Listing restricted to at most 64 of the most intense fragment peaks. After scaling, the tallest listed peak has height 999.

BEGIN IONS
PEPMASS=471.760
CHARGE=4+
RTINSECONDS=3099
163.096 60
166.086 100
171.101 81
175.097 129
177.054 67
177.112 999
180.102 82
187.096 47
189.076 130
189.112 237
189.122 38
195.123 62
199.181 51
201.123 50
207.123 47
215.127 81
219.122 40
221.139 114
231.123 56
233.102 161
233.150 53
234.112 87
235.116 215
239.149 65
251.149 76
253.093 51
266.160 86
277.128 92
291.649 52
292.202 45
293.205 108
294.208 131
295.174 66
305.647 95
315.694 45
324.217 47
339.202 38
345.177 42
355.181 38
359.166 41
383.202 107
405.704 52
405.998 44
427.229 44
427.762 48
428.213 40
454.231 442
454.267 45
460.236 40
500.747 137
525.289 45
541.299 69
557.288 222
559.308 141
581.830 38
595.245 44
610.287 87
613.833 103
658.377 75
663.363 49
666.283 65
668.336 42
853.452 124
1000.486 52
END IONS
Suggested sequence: TDKTLVLLM[+15.9949]GKEGVHGGL
Estimated confidence: very strong, 99%
Theoretical neutral mass: 1883.0186 Da; Intensity explained: 22%; Bonds covered: 9 of 17; Species: Homo sapiens; Precursor neutral mass: 1883.011 Da; Residues the ladder does not order: T1-K3, T4-L5, G10-K11, E12-V14, H15-G16, G17-L18
Assigned peaks: 189.122 (y2) | 383.202 (y4) | 668.336 (y7) | 853.452 (y9) | 427.229 (y9²⁺) | 1000.486 (y10) | 500.747 (y10²⁺) | 557.288 (y11²⁺) | 613.833 (y12²⁺) | 663.363 (y13²⁺) | 345.177 (b3) | 559.308 (b5) | 658.377 (b6) | 525.289 (y11-CH4SO²⁺) | 581.830 (y12-CH4SO²⁺) | 428.213 (b4-H2O) | 541.299 (b5-H2O)

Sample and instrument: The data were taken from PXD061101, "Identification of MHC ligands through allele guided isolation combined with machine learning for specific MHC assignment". In terms of species, the sample is from Homo sapiens. Conditions of this sample: strain: LP-1; material: cell line MHC class I immunopeptides; extract: 35% acetonitrile C18 elution. Take into account that no protease digestion was applied to these peptides. Data were collected with HCD fragmentation on Q Exactive.